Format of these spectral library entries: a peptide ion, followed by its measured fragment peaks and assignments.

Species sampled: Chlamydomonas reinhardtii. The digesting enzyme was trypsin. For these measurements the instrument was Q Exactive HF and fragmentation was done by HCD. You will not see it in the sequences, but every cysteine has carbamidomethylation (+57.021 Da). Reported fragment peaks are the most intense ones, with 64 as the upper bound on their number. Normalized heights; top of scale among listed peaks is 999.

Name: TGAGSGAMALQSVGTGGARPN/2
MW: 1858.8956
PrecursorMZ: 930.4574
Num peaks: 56
127.039 310
129.102 181
130.086 115
145.049 269
147.101 999
147.112 169
159.076 154 b2
163.060 188
174.830 96
175.119 156
183.065 260
201.075 124
204.604 96
212.104 142 b3-18
219.087 167
224.997 134
230.113 208 b3
255.125 111
291.145 150
302.569 88
309.153 157
311.134 123
316.168 110 internal MAL
325.111 139
347.171 111
413.177 176 b6-18
466.201 109
470.157 186
484.213 286 b7-18
488.163 145
492.904 93
513.252 108 y11-18^2
571.292 168 y6
613.307 176
672.337 130 y7
686.295 108 b9-18
695.455 126
704.303 137 b9
712.335 143 y8-17
729.360 579 y8
828.434 208 y9
898.437 161 y10-17
915.465 483 y10
916.456 306
995.450 203
1025.507 151 y11-18
1026.502 179 y11-17
1043.513 415 y11
1113.023 124
1139.581 184 y12-17
1156.590 315 y12
1181.031 141
1184.567 152
1227.646 464 y13
1429.700 131 y15
1827.779 120
Posterior probability: 0.99

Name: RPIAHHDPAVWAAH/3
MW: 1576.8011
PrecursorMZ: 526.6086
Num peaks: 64
101.071 73
110.072 999 imm H
129.102 144
130.065 46
136.076 81
141.102 39 internal PA-28
143.118 34
147.102 81
147.113 53
156.077 609 y1
157.108 37
159.092 65 imm W
169.097 102 internal PA
175.119 54 b3-18^2
181.109 49
183.065 33
185.165 54
191.085 73
193.108 81
219.082 63
227.114 143 y2
244.166 47
249.160 55
253.093 198 internal HD
268.165 93 internal PAV
269.106 76
272.171 41
273.117 30
298.151 65 y3
318.148 41
342.707 77
356.704 53 b6^2
357.199 35
376.197 38 y7^2
405.210 45 b7-18^2
414.217 393 b7^2
438.282 58 b4
454.246 30 internal PAVW
462.742 39 b8^2
466.277 102
467.280 103
484.233 60 y4
487.302 32
498.262 147 b9^2
533.800 52
547.347 135 a5
547.797 116 b10^2
548.284 42
575.342 389 b5
583.303 40 y5
596.316 47 internal PAVWAA
663.360 34
676.354 30 b12^2
699.380 33
708.422 73
712.401 29 b6
734.402 61
751.386 79 y7
776.413 56
779.456 51
786.409 90
827.426 133 b7
833.473 32
917.452 64
Posterior probability: 0.99

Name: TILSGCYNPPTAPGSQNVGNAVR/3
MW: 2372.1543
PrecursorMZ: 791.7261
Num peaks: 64
101.071 89 imm Q
136.076 71 imm Y
147.113 62
155.081 79 internal PG
157.133 148
175.119 191 y1
181.097 54
185.129 189
187.144 999 a2
215.139 822 b2
243.109 52 internal QN
243.134 174
252.134 55
268.165 81
278.150 164 internal PPT-18
286.176 378
288.203 116
296.160 211 internal PPT
305.091 52 internal SGC
314.171 309
323.173 57
345.224 57 y3
349.189 74
367.198 103 internal PPTA
381.250 60
385.208 51
399.258 68
409.245 50
461.233 146
474.269 121
516.289 266 y5
541.279 56 y11-17^2
549.786 326 y11^2
574.319 72
587.351 92
615.359 105 y6
684.354 49 y14^2
695.279 59
723.871 48 y15-18^2
724.374 52 y15-17^2
728.396 142
729.398 170 y7
732.881 248 y15^2
816.421 173
830.438 135
929.503 118
944.487 53 y9
958.496 146
1001.497 77
1040.536 56
1057.565 117
1069.534 55
1086.553 205
1098.565 431 y11
1157.590 331
1169.596 75 y12
1186.608 167
1270.670 86
1299.687 70
1341.718 70
1342.705 51
1370.730 118
1371.716 66
1464.763 53 y15
Posterior probability: 0.99